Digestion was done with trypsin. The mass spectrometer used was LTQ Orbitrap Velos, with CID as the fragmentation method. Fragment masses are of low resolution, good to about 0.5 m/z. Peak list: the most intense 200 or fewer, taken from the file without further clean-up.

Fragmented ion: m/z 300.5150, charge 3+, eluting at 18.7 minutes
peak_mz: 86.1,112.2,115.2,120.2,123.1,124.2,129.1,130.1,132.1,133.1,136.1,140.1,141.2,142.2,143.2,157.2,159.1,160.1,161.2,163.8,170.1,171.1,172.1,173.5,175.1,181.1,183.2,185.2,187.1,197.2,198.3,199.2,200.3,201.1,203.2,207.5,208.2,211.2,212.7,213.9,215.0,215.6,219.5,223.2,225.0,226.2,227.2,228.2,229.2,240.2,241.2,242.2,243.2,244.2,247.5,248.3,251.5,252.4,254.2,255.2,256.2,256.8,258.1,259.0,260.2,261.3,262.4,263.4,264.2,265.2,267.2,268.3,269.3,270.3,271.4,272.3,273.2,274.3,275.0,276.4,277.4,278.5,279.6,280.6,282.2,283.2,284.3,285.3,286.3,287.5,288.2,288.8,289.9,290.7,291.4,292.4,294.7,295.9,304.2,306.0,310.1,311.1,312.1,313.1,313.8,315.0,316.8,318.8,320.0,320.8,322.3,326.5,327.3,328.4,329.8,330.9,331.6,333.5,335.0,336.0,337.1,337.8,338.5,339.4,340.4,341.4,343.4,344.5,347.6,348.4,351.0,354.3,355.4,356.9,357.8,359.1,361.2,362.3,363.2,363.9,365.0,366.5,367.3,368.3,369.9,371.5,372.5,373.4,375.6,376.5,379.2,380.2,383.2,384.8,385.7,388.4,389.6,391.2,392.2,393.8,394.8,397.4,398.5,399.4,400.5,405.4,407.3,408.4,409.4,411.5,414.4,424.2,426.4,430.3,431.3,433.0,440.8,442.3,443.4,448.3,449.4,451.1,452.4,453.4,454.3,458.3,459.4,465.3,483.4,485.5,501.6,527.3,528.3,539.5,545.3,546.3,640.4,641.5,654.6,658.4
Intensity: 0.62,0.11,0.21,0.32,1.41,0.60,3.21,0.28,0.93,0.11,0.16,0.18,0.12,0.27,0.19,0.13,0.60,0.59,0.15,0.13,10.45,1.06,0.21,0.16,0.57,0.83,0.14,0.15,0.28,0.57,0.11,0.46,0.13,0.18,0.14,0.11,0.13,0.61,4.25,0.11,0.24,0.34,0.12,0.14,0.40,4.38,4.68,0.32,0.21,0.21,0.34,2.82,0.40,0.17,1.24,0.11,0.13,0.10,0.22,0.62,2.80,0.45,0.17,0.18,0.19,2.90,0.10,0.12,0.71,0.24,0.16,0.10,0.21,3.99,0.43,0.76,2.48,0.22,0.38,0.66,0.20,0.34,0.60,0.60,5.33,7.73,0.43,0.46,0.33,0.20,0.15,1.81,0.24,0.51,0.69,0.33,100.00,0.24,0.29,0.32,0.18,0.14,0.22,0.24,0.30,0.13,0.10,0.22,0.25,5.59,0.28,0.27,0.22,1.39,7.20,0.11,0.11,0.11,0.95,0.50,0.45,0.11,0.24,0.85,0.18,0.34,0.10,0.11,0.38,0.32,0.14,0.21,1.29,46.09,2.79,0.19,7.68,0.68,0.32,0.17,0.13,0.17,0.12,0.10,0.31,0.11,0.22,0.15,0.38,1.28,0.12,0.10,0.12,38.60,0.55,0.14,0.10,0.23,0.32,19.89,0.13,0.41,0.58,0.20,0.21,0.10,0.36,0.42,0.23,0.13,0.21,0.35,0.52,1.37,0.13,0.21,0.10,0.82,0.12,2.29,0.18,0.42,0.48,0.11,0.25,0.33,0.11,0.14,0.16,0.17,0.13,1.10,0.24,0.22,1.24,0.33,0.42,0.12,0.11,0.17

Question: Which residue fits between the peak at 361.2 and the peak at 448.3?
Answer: The interval measures 87.1 and matches serine (S), residue mass 87.0.

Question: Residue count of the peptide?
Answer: Length: 8 residues.

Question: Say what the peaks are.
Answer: y3 +GER at 361.2 | y4 +S at 448.3 | y5²⁺ +P at 273.2 | y6²⁺ +I at 329.8 | y7²⁺ +K at 393.8 | b2 +LK at 242.2 | b5²⁺ +IPS at 270.3 | y6-H2O²⁺ at 320.8 | y7-H2O²⁺ at 384.8 | b5-H2O²⁺ at 261.3 | prec-H2O³⁺ at 294.7 | y3+i at 362.3 | y4+i at 449.4

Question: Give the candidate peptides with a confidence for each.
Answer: {"LKIPSGER": "99%"}

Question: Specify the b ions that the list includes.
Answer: b2 and b5.

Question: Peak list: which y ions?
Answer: y3, y4, y5, y6 and y7.

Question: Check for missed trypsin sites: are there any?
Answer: Missed after K2; count 1.

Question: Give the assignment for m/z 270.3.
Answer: The ion at m/z 270.3 is b5²⁺, corresponding to the first 5 residues (LKIPS), charge 2+.